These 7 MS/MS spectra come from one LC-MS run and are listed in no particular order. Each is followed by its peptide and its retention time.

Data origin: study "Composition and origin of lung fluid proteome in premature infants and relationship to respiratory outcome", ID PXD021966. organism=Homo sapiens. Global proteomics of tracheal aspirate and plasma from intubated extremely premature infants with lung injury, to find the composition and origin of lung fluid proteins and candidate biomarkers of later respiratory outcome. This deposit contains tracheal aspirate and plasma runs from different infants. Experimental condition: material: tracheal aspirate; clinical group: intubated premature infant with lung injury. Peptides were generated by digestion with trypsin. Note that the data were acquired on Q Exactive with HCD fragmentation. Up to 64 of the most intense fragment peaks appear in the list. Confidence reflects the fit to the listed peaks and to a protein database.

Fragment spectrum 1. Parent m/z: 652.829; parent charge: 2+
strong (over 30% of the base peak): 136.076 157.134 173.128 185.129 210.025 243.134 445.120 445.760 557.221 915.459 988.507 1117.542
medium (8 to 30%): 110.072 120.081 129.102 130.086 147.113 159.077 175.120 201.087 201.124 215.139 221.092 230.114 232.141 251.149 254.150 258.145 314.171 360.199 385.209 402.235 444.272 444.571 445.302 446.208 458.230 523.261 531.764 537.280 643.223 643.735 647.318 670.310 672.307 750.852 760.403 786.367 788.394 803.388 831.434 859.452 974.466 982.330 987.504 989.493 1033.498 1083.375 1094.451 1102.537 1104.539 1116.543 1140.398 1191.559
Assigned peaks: 147.113 (y1), 402.235 (y4), 647.318 (y6), 760.403 (y7), 831.434 (y8), 1033.498 (y10), 1104.539 (y11), 1191.559 (y12), 201.124 (b2), 129.102 (y1-H2O), 130.086 (y1-NH3), 385.209 (y4-NH3), 254.150 (b3-H2O), 173.128 (a2)
Peptide call: ISADSAIMNPASK, 99%
Elution time: 47.7 minutes

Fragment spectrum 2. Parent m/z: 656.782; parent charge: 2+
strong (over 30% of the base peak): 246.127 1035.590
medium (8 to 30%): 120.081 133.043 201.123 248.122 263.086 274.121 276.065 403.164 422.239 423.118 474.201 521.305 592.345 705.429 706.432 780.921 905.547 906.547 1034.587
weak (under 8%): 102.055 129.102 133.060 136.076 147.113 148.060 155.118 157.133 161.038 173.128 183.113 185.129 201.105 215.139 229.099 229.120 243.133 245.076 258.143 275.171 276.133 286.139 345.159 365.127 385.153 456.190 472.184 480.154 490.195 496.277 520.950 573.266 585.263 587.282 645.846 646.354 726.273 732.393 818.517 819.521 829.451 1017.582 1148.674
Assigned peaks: 148.060 (y1), 263.086 (y2), 423.118 (y3), 726.273 (y6), 243.133 (b2), 403.164 (b3), 474.201 (b4), 587.282 (b5), 245.076 (y2-H2O), 385.153 (b3-H2O), 456.190 (b4-H2O), 102.055 (a1), 215.139 (a2), 120.081 (F immonium), 133.043 (C(cam) immonium)
Peptide call: EIC(cam)ALVGFC(cam)DE, 99%
Elution time: 77.8 minutes

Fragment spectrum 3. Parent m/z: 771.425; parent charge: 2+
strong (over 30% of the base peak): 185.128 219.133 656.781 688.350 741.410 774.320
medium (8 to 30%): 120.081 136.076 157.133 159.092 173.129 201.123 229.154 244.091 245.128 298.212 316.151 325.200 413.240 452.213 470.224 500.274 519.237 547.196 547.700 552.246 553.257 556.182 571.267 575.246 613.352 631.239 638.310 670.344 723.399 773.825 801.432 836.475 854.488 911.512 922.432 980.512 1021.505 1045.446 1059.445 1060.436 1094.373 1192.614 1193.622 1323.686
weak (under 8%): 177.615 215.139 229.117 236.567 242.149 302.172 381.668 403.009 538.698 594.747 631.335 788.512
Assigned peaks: 219.133 (y2), 631.335 (y6), 688.350 (y7), 801.432 (y8), 185.128 (b2), 298.212 (b3), 413.240 (b4), 500.274 (b5), 613.352 (b6), 741.410 (b7), 854.488 (b8), 911.512 (b9), 201.123 (y2-H2O), 670.344 (y7-H2O), 723.399 (b7-H2O), 836.475 (b8-H2O), 1192.614 (b12-H2O), 1193.622 (b12-NH3), 157.133 (a2), 215.139 (internal LT), 229.117 (internal LD), 242.149 (internal LQ), 302.172 (internal SLT), 316.151 (internal LDS)
Peptide call: ALLDSLQLGPDSLTV, 99%
Elution time: 96.8 minutes

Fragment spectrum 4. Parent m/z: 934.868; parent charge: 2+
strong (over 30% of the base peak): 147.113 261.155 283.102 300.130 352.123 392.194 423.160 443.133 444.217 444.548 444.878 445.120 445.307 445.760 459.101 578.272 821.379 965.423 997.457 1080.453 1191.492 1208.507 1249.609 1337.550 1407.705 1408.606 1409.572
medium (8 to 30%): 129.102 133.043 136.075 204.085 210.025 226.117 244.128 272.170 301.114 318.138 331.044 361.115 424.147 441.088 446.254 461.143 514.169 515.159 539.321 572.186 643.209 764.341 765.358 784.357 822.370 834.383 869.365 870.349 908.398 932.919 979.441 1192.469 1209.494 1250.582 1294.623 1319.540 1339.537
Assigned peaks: 147.113 (y1), 261.155 (y2), 392.194 (y3), 578.272 (y4), 764.341 (y5), 821.379 (y6), 908.398 (y7), 965.423 (y8), 1080.453 (y9), 1208.507 (y10), 1337.550 (y11), 1408.606 (y12), 870.349 (y15(2+)), 301.114 (b3), 461.143 (b4), 129.102 (y1-H2O), 244.128 (y2-NH3), 1191.492 (y10-NH3), 1319.540 (y11-H2O), 283.102 (b3-H2O), 443.133 (b4-H2O), 514.169 (b5-H2O), 515.159 (b5-NH3), 643.209 (b6-H2O), 361.115 (internal C(cam)AE), 133.043 (C(cam) immonium)
Peptide call: EGNC(cam)AEQDGSGWWMNK, 99%
Elution time: 57.1 minutes

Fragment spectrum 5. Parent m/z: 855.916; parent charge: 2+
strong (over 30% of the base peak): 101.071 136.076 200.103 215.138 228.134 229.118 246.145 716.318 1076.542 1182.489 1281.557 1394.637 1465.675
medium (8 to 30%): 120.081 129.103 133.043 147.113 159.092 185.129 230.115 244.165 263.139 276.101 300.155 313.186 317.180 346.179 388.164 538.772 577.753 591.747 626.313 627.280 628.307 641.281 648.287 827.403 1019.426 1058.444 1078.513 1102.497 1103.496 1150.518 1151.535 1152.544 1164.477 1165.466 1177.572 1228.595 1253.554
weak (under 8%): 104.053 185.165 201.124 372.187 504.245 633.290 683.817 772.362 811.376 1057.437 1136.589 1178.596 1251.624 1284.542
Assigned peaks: 246.145 (y2), 317.180 (y3), 263.139 (b2), 628.307 (b5), 772.362 (b7), 1019.426 (b9), 1182.489 (b10), 591.747 (b10(2+)), 1281.557 (b11), 641.281 (b11(2+)), 1394.637 (b12), 1465.675 (b13), 228.134 (y2-H2O), 229.118 (y2-NH3), 300.155 (y3-NH3), 1164.477 (b10-H2O), 1253.554 (a11), 185.129 (internal LA), 200.103 (internal AQ), 313.186 (internal LAQ), 101.071 (Q immonium), 133.043 (C(cam) immonium), 136.076 (Y immonium)
Peptide call: VYDLHGSC(cam)SYVLAQV, 99%
Elution time: 69.2 minutes

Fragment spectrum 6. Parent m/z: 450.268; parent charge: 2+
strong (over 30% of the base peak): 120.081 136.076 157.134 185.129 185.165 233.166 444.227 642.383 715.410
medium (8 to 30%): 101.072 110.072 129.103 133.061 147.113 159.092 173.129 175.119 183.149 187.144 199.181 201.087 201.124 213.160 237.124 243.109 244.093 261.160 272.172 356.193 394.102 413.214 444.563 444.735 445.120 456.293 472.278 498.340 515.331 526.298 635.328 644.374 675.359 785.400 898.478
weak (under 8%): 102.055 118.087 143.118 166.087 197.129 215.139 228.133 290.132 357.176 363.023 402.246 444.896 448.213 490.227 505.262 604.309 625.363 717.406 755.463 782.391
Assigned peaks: 175.119 (y1), 402.246 (y3), 515.331 (y4), 644.374 (y5), 715.410 (y6), 185.129 (b2), 157.134 (a2), 357.176 (internal ELN), 102.055 (E immonium)
Peptide call: ALAELNLR, 99%
Elution time: 50.1 minutes

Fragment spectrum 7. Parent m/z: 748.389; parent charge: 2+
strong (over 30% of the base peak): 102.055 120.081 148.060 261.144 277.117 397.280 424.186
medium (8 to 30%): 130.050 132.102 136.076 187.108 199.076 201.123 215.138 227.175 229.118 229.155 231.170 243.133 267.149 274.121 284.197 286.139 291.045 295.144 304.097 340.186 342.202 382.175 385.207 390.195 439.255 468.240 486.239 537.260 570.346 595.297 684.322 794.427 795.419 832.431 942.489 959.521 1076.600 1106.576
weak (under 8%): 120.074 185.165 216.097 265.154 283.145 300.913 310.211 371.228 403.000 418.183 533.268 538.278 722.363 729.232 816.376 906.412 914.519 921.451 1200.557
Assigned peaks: 148.060 (y1), 261.144 (y2), 537.260 (y4), 684.322 (y5), 286.139 (b3), 385.207 (b4), 959.521 (b9), 1106.576 (b10), 130.050 (y1-H2O), 243.133 (y2-H2O), 795.419 (b8-NH3), 942.489 (b9-NH3), 342.202 (internal EVL), 424.186 (internal FFE), 102.055 (E immonium), 120.081 (F immonium)
Peptide call: VGEVLNSIFFELE, 99%
Elution time: 101.6 minutes